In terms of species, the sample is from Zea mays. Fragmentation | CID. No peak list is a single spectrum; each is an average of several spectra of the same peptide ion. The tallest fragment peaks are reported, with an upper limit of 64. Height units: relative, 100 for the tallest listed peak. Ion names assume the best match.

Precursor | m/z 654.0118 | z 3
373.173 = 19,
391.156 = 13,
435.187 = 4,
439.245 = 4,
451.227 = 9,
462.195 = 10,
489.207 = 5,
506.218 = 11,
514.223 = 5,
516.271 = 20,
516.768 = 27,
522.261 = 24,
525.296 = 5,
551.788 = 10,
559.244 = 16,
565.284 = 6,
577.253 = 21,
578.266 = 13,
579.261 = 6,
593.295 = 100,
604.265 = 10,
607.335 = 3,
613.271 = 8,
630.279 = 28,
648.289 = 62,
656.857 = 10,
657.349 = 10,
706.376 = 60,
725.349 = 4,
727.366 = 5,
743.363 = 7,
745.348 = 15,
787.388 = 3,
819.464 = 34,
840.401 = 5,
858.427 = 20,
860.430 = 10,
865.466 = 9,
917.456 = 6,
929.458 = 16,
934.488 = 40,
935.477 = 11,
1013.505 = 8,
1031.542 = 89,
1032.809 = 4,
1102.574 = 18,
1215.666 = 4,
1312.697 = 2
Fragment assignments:
- int(M(ox)TAA), 391.16
- b4, 435.19
- int(PDLL), 439.25
- y3, 451.23
- b5, 506.22
- y9²⁺, 516.27
- y4, 522.26
- y10²⁺, 551.79
- b6-H2O, 559.24
- b6, 577.25
- b6 isotope, 578.27
- b6 2nd isotope, 579.26
- y5, 593.30
- int(PLAPDL), 607.34
- b7-H2O, 630.28
- b7, 648.29
- y12²⁺, 656.86
- y12²⁺ isotope, 657.35
- y6, 706.38
- b8, 745.35
- y7, 819.46
- b9-H2O, 840.40
- b9, 858.43
- b10-CH4SO, 865.47
- y8-NH3, 917.46
- b10, 929.46
- y8, 934.49
- y8 isotope, 935.48
- y9-H2O, 1013.51
- y9, 1031.54
- y10, 1102.57
- y11, 1215.67
- y12, 1312.70
Putative peptide: SVM(ox)TAAAPLAPDLLAAFER (confident)
Formula: C87H142N22O27S | Theoretical neutral mass: 1959.0135 Da | Explained intensity: 84% | Order not fixed by the main ion series: S1-T4, F17-R19